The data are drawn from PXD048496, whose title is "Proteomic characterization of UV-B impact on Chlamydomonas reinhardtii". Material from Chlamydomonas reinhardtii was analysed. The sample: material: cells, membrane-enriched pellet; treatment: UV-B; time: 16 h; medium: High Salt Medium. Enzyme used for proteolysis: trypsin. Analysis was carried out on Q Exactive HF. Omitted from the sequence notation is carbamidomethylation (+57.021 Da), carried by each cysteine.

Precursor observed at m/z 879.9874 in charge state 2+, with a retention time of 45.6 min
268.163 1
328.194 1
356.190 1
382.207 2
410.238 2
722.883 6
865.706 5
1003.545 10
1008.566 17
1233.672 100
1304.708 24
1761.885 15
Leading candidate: AGVGAVAPGAPLMPQAPVR
Estimated probability: 0.60
Annotated peaks: 268.16 VAP internal; 356.19 b5; 1008.57 y9; 1233.67 y12; 1304.71 y13